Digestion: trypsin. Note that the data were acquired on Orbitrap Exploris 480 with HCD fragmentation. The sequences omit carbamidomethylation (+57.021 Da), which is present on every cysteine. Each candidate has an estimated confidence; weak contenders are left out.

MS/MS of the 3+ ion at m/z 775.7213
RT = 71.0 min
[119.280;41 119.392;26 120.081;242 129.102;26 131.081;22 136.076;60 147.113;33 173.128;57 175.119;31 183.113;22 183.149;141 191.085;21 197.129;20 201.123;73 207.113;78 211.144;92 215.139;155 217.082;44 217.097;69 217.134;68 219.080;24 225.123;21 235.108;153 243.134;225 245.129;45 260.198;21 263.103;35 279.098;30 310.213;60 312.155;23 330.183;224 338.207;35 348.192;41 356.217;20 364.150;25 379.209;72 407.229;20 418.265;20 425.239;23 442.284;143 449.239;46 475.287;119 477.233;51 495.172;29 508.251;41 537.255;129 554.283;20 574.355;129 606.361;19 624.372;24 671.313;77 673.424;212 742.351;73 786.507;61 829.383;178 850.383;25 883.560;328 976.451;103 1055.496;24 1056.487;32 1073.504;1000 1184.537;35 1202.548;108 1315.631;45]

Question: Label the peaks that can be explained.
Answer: 147.113 -> y1, 260.198 -> y2, 418.265 -> y4, 475.287 -> y5, 574.355 -> y6, 673.424 -> y7, 786.507 -> y8, 883.560 -> y9, 442.284 -> y9 2+, 243.134 -> b2, 356.217 -> b3, 850.383 -> b7, 129.102 -> y1-H2O, 201.123 -> y4-NH3 2+, 225.123 -> b2-H2O, 338.207 -> b3-H2O, 425.239 -> b4-H2O, 554.283 -> b5-H2O, 215.139 -> a2, 310.213 -> internal-PIV, 495.172 -> internal-SEYD, 120.081 -> imm. F, 136.076 -> imm. Y

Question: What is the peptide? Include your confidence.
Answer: ELLSEYDFDGDGTPIVVGSALK
Probability correct: 99%
Other candidates: none close
Probable co-eluting peptide: FSLEPFSAYEGFR/2 at m/z 775.37, with 175.119 -> y1, 235.108 -> b2, 348.192 -> b3, 379.209 -> y3, 477.233 -> b4, 508.251 -> y4, 671.313 -> y5, 742.351 -> y6, 829.383 -> y7, 976.451 -> y8, 1073.504 -> y9, 1202.548 -> y10, 1315.631 -> y11